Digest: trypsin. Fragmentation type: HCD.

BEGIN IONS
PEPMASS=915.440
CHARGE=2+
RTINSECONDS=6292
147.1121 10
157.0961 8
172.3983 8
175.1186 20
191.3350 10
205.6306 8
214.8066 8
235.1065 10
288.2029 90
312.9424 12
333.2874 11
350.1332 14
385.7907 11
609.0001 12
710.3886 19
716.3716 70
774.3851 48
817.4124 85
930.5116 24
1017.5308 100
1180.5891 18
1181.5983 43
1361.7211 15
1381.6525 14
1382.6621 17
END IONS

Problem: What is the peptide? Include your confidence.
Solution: VSFDSNYSLTGANADIR
Chance of being right: 0.99

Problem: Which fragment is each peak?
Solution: 175.1186 is y1 | 288.2029 is y2 | 716.3716 is y7 | 817.4124 is y8 | 930.5116 is y9 | 1017.5308 is y10 | 1180.5891 is y11 | 1381.6525 is y13 | 235.1065 is int SF | 350.1332 is int SFD | 1382.6621 is y13 M+1

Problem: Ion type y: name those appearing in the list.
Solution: y1, y2, y7, y8, y9, y10, y11 and y13.

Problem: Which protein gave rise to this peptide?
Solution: Molybdopterin oxidoreductase (AZI85_13175, A0A150WBL6, Bdellovibrio bacteriovorus), residues 299 to 315 (shared; other genes: 2).

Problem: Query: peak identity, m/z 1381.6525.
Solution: The ion observed at m/z 1381.6525 is y13. It represents the last 13 residues (SNYSLTGANADIR), charge 1+.

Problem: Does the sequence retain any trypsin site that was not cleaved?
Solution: No missed cleavages.